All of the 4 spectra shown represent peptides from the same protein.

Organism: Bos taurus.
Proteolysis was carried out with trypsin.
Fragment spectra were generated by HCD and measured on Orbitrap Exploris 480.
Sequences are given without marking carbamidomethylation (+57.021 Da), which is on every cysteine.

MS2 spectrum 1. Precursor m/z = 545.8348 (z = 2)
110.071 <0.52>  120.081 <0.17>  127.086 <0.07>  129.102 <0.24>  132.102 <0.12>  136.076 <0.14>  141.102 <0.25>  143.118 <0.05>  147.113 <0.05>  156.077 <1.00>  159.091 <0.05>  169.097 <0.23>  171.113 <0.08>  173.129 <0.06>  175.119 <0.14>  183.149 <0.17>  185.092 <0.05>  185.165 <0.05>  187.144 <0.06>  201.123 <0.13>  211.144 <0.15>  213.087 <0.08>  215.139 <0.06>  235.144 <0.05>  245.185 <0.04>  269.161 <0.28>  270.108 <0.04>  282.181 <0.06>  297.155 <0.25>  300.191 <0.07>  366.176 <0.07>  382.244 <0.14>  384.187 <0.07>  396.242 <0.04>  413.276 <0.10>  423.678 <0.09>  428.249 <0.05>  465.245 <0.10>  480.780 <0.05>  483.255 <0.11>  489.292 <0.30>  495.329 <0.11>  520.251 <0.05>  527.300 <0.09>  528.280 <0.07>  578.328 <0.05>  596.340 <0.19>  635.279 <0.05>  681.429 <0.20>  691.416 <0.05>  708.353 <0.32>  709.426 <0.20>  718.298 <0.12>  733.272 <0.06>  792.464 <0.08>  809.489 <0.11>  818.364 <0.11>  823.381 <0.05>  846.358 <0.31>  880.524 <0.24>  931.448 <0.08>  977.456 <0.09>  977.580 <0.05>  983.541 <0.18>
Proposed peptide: IPAQSVILLH
Reliability: 99%
Annotated peaks:
* 110.071 = immonium H
* 141.102 = internal-PA-CO
* 156.077 = y1
* 169.097 = internal-PA
* 183.149 = a2
* 211.144 = b2
* 269.161 = y2
* 282.181 = b3
* 297.155 = internal-PAQ
* 300.191 = internal-SVI
* 382.244 = y3
* 384.187 = internal-PAQS
* 396.242 = y7-H2O^2
* 413.276 = internal-SVIL
* 428.249 = internal-QSVI
* 480.780 = y9-NH3^2
* 483.255 = internal-PAQSV
* 489.292 = y9^2
* 495.329 = y4
* 578.328 = b6-H2O
* 596.340 = b6
* 681.429 = y6
* 691.416 = b7-H2O
* 709.426 = b7
* 792.464 = y7-NH3
* 809.489 = y7
* 880.524 = y8
* 977.580 = y9

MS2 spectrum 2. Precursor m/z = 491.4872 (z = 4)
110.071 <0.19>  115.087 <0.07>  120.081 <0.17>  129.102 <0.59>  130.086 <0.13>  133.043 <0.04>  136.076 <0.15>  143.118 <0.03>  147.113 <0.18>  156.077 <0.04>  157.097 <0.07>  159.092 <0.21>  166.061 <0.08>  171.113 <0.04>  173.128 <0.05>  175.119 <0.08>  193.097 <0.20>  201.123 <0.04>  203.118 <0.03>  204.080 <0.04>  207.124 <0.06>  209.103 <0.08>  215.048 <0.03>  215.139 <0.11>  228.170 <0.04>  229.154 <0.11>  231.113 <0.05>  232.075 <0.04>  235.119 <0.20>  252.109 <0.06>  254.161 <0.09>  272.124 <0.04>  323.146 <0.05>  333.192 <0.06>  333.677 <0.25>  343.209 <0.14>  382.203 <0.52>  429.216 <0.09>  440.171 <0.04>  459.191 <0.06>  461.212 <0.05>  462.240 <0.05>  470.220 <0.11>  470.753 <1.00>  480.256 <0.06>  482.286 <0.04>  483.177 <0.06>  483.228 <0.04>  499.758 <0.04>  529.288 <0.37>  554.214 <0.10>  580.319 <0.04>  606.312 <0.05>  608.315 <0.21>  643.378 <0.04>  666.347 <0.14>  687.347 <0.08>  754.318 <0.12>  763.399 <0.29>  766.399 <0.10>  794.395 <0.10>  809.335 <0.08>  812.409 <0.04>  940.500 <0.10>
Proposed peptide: ACAHNPTGVDPRPEQWK
Reliability: 99%
Annotated peaks:
* 110.071 = immonium H
* 129.102 = y1-H2O
* 130.086 = y1-NH3
* 133.043 = immonium C(cam)
* 147.113 = y1
* 159.092 = immonium W
* 204.080 = a2
* 232.075 = b2
* 272.124 = internal-GVD
* 323.146 = internal-AHN
* 333.192 = y2
* 440.171 = b4
* 462.240 = y7-NH3^2
* 470.753 = y7^2
* 480.256 = internal-PRPE
* 483.177 = internal-CAHN
* 554.214 = b5
* 606.312 = y10^2
* 608.315 = internal-PRPEQ
* 687.347 = y5
* 794.395 = internal-PRPEQW
* 809.335 = b8
* 940.500 = y7

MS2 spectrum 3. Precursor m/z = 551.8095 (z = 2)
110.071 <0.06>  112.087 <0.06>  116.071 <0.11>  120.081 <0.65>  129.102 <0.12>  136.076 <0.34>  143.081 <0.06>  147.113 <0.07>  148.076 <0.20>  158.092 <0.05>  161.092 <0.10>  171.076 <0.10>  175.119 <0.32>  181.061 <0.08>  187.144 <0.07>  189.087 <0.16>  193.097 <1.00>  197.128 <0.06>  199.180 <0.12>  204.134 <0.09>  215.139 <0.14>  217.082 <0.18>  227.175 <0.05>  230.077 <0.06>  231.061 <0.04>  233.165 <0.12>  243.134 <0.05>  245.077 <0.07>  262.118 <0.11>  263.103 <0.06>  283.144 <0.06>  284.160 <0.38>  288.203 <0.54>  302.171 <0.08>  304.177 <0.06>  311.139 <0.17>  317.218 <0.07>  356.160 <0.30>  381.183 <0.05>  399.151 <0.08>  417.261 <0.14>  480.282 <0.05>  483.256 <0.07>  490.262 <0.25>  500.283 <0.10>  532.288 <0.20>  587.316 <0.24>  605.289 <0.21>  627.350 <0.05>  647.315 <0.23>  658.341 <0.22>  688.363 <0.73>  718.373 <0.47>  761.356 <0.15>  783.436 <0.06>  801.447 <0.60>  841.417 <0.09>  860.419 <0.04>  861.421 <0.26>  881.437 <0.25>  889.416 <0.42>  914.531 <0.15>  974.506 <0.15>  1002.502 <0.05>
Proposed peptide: STILTSPDLR
Reliability: 99%
Annotated peaks:
* 112.087 = immonium R-NH3
* 158.092 = y1-NH3
* 161.092 = a2
* 171.076 = b2-H2O
* 175.119 = y1
* 189.087 = b2
* 284.160 = b3-H2O
* 288.203 = y2
* 302.171 = b3
* 483.256 = y4-NH3
* 500.283 = y4
* 587.316 = y5
* 688.363 = y6
* 783.436 = y7-H2O
* 801.447 = y7
* 914.531 = y8

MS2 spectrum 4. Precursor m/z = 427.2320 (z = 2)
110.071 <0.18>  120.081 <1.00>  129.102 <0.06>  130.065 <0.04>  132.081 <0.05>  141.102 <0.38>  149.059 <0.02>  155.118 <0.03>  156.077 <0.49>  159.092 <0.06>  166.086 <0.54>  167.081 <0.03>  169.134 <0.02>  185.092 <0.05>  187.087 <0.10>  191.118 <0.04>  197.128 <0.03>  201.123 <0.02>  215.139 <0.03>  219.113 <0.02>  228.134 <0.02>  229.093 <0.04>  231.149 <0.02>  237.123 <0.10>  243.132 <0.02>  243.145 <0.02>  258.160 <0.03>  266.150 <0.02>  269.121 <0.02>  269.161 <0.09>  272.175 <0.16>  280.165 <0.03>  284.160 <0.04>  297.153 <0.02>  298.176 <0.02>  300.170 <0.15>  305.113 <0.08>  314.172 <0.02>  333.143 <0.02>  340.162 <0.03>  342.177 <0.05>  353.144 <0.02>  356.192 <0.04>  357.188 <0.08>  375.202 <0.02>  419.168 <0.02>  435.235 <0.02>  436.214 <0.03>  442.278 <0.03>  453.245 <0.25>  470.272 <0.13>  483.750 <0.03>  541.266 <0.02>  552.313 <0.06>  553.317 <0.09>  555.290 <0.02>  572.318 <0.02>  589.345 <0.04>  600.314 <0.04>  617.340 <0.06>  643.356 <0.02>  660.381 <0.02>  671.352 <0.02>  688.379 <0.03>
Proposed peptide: KNNLFAF
Reliability: 95%
Annotated peaks:
* 120.081 = immonium F
* 166.086 = y1
* 219.113 = y2-H2O
* 228.134 = internal-NL
* 229.093 = internal-NN
* 237.123 = y2
* 243.145 = b2
* 300.170 = b5-H2O^2
* 340.162 = b3-NH3
* 342.177 = internal-NNL
* 357.188 = b3
* 375.202 = internal-NLF
* 442.278 = a4
* 453.245 = b4-NH3
* 470.272 = b4
* 589.345 = a5
* 600.314 = b5-NH3
* 617.340 = b5
* 660.381 = a6
* 671.352 = b6-NH3
* 688.379 = b6

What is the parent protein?
Aspartate aminotransferase, mitochondrial (GOT2, P12344).

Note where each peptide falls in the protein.
IPAQSVILLH (201-210), ACAHNPTGVDPRPEQWK (211-227), KNNLFAF (235-241), STILTSPDLR (328-337).

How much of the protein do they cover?
44 of the 430 residues, or 10%.